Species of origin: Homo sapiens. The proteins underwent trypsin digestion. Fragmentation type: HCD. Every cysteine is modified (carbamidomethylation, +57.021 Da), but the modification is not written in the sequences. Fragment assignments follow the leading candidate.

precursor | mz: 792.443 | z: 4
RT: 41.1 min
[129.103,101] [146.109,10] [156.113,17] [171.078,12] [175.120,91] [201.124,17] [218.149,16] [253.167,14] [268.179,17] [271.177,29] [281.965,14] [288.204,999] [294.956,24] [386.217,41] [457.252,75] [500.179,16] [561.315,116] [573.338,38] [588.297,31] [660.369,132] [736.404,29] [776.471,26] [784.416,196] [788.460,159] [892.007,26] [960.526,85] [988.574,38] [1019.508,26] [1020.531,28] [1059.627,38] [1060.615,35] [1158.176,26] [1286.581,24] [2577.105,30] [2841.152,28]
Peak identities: 175.120 -> y1+, 201.124 -> internal SL, 268.179 -> b2-NH3+, 271.177 -> y2-NH3+, 288.204 -> y2+, 386.217 -> y7-NH3++, 561.315 -> b4+, 573.338 -> y5+, 660.369 -> y6+, 736.404 -> b12-H2O++, 788.460 -> y7+, 960.526 -> b25+++, 988.574 -> y9+, 1059.627 -> y10+
Best match: KRFEPGTQRFELYKKAQASLKSGLDLR (90%)
Modified residues: none
Calculated monoisotopic mass: 3165.7411 Da
Explained intensity: 70%
Bonds covered: 8 of 26
From protein: MOB kinase activator 3C (MOB3C, Q70IA8)
Protein's organism: Homo sapiens
Neutral mass: 3165.743 Da